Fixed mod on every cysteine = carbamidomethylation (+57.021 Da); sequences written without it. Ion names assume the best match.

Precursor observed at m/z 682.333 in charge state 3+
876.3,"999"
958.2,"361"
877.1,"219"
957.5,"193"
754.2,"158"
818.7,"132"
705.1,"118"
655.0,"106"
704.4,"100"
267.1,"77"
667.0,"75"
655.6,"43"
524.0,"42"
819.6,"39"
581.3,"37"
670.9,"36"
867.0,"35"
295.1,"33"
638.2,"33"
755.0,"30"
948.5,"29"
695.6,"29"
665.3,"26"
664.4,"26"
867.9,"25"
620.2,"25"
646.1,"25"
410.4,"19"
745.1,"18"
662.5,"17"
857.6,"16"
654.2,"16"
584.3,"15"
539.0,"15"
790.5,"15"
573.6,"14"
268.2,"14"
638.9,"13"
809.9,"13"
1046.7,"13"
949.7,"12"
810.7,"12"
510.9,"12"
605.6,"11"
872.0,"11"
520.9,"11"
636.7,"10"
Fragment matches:
a2 267.1
b2 295.1
y8 2+ 524.0
y9 2+ 581.3
b5-H2O 620.2
b5 638.2
y10 2+ 655.0
y11 2+ 704.4
y12 2+ 754.2
y13 2+ 818.7
y14-H2O 2+ 867.0
y14 2+ 876.3
y15-H2O 2+ 948.5
y15 2+ 957.5
Top hit: MYDEVVFDHLHEITYK[Label:13C(6)]
Confidence: 0.99
Mods: a heavy SILAC label on K16 | Matched intensity: 60% | Backbone bonds with an ion: 8 of 15 | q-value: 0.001 | Residues whose order the peaks leave open: H9-K16

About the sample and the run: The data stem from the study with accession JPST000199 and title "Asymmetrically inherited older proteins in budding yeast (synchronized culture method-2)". Source organism: Saccharomyces cerevisiae. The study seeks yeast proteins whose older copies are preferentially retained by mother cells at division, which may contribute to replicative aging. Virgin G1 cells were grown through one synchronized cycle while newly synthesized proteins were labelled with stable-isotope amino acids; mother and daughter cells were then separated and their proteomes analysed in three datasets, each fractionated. Sample conditions: run type: fraction series; material: mother cells; time: one synchronized cell cycle from virgin G1 cells; fraction: 5. The peptides result from digestion with trypsin. Data were collected on LTQ Orbitrap. Fragments were measured at unit resolution, so match them within 0.5 m/z.